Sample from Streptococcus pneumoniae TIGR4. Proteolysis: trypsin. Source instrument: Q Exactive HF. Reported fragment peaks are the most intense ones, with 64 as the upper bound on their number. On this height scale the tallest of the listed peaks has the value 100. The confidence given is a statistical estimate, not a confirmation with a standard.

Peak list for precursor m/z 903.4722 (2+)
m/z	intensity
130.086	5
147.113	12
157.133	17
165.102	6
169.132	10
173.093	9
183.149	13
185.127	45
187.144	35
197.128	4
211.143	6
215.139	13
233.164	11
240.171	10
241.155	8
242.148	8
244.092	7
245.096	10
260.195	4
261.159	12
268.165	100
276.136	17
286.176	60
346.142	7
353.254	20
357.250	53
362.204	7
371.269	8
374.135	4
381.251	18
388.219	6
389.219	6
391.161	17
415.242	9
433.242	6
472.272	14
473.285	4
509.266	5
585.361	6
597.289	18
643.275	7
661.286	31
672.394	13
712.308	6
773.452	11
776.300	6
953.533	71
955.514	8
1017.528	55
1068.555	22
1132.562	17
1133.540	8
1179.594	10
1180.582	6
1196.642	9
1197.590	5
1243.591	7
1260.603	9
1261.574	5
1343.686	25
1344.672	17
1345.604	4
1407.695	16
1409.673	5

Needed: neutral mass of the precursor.
Neutral mass: 1804.930 Da; formula: (m/z − 1.00728) × 2.

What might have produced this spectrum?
{"IATIFQDPM(+15.99)TSLDPIK": "99%"}

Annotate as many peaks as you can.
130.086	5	y1-NH3
147.113	12	y1
157.133	17	a2
165.102	6	unassigned
169.132	10	unassigned
173.093	9	internal-AT
183.149	13	internal-PI-CO
185.127	45	b2
187.144	35	internal-TI-CO
197.128	4	internal-TI-H2O
211.143	6	internal-PI
215.139	13	internal-TI
233.164	11	internal-IF-CO
240.171	10	unassigned
241.155	8	unassigned
242.148	8	unassigned
244.092	7	internal-QD
245.096	10	internal-PM(+15.99)
260.195	4	y2
261.159	12	internal-IF
268.165	100	b3-H2O
276.136	17	internal-FQ
286.176	60	b3
346.142	7	internal-PM(+15.99)T
353.254	20	unassigned
357.250	53	y3
362.204	7	internal-TIF
371.269	8	unassigned
374.135	4	unassigned
381.251	18	b4-H2O
388.219	6	unassigned
389.219	6	internal-IFQ
391.161	17	internal-FQD
415.242	9	unassigned
433.242	6	internal-ATIF
472.272	14	y4
473.285	4	unassigned
509.266	5	y9(2+)
585.361	6	y5
597.289	18	unassigned
643.275	7	unassigned
661.286	31	internal-PM(+15.99)TSLD
672.394	13	y6
712.308	6	unassigned
773.452	11	y7
776.300	6	unassigned
953.533	71	y9-CH4SO
955.514	8	unassigned
1017.528	55	y9
1068.555	22	y10-CH4SO
1132.562	17	y10
1133.540	8	unassigned
1179.594	10	unassigned
1180.582	6	unassigned
1196.642	9	unassigned
1197.590	5	unassigned
1243.591	7	y11-NH3
1260.603	9	y11
1261.574	5	unassigned
1343.686	25	y12-CH4SO
1344.672	17	unassigned
1345.604	4	unassigned
1407.695	16	y12
1409.673	5	unassigned